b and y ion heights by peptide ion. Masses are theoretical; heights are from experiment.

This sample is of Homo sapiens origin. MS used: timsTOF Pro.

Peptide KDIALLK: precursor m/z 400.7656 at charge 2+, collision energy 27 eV
244.129 61% "b2"
260.197 100% "y2"
357.213 26% "b3"
373.281 74% "y3"
428.250 97% "b4"
444.318 7% "y4"
541.334 58% "b5"
557.402 39% "y5"
672.429 47% "y6"

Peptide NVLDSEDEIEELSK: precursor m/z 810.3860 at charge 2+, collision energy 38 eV
234.145 94% "y2"
327.203 83% "b3"
442.230 79% "b4"
476.271 51% "y4"
605.314 100% "y5"
658.304 43% "b6"
718.398 47% "y6"
773.331 71% "b7"
847.441 31% "y7"
962.468 76% "y8"
1015.458 52% "b9"
1091.510 56% "y9"
1144.500 40% "b10"
1178.542 50% "y10"
1293.569 69% "y11"
1406.653 48% "y12"

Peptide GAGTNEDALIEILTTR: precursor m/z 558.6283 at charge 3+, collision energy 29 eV
377.214 100% "y3"
490.298 51% "y4"
603.382 77% "y5"
645.247 87% "b7"
716.285 98% "b8"
732.425 66% "y6"
845.509 68% "y7"
942.453 66% "b10"

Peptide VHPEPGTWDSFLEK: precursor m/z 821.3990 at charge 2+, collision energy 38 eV
237.135 100% "b2"
389.239 26% "y3"
463.230 48% "b4"
536.308 35% "y4"
623.340 37% "y5"
738.367 42% "y6"
904.431 29% "b8"
924.446 16% "y7"
1019.458 24% "b9"
1082.515 28% "y9"
1179.568 17% "y10"
1308.611 30% "y11"
1405.663 31% "y12"

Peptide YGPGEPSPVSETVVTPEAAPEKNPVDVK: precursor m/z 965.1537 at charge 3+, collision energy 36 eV
504.209 72% "b5"
557.329 98% "y5"
688.294 99% "b7"
799.467 63% "y7"
884.415 63% "b9"
1025.563 21% "y9"
1096.600 72% "y10"
1195.626 100% "y23++"
1201.537 64% "b12"
1393.732 49% "y13"
1494.780 65% "y14"

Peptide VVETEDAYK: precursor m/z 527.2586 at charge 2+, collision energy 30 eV
310.176 12% "y2"
496.240 12% "y4"
625.283 14% "y5"
726.330 43% "y6"
744.341 10% "b7"
855.373 100% "y7"
907.404 12% "b8"
954.441 15% "y8"

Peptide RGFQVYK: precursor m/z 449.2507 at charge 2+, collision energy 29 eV
310.176 18% "y2"
361.198 33% "b3"
409.245 71% "y3"
489.257 82% "b4"
588.325 100% "b5"
741.393 54% "y6"
751.389 35% "b6"

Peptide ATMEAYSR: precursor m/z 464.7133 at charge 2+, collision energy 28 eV
425.214 19% "y3"
496.251 48% "y4"
504.212 17% "b5"
625.294 100% "y5"
756.334 65% "y6"
857.382 24% "y7"

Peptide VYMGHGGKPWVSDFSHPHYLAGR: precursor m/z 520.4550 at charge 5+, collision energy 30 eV
407.222 67% "y7++"
416.262 30% "y4"
464.229 63% "b9++"
475.751 59% "y8++"
519.267 60% "y9++"
557.269 68% "b10++"
579.325 64% "y5"
592.802 63% "y10++"
650.315 56% "y11++"
693.831 85% "y12++"
702.303 36% "b7"
716.384 40% "y6"
743.365 50% "y13++"
813.437 57% "y7"
830.398 30% "b8"
884.931 100% "y15++"
950.495 26% "y8"
1037.528 56% "y9"
1299.623 15% "y11"

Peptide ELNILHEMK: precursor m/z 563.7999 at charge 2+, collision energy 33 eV
243.134 72% "b2"
278.153 42% "y2"
357.177 100% "b3"
407.196 38% "y3"
470.261 58% "b4"
544.255 38% "y4"
657.339 76% "y5"
720.404 57% "b6"
770.423 11% "y6"
849.446 35% "b7"
884.466 78% "y7"